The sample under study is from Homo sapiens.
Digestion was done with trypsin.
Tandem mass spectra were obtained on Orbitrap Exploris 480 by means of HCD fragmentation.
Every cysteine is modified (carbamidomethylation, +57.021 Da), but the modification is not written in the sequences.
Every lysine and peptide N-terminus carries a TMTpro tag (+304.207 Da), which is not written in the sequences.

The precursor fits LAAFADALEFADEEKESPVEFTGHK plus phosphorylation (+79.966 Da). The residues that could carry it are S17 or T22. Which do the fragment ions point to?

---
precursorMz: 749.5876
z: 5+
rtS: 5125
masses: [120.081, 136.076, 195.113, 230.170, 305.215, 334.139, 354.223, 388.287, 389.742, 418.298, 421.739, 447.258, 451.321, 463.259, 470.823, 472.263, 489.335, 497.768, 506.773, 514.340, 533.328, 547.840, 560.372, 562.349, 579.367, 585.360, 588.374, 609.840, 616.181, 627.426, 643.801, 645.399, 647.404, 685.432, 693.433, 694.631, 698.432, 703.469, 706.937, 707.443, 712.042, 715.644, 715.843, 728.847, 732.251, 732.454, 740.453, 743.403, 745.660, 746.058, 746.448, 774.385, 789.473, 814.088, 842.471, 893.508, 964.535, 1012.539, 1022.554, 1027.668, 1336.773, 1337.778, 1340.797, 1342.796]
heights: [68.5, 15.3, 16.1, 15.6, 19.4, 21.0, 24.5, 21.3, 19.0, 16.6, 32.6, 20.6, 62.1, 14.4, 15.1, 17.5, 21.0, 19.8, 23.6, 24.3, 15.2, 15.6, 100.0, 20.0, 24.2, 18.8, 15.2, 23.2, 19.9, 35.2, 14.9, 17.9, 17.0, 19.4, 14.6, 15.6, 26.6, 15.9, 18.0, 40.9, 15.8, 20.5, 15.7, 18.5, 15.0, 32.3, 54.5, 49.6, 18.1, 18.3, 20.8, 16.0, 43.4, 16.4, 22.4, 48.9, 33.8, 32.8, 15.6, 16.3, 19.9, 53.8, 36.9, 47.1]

When tested against y5 2+ at 447.258, y8 2+ at 609.840 and y4 at 746.448, the placement at S17 holds and the placement at T22 does not. The site of modification is S17; the peptide is LAAFADALEFADEEKES(ph)PVEFTGHK.

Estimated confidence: 98%
Fragment assignments:
F immonium: 120.081
cleaved tag: 305.215
FAD internal: 334.139
b1: 418.298
y5 2+: 447.258
y1: 451.321
b2: 489.335
b3: 560.372
y2: 588.374
y8 2+: 609.840
y3: 645.399
b4: 707.443
y4: 746.448
b6: 893.508
b7: 964.535
y6: 1022.554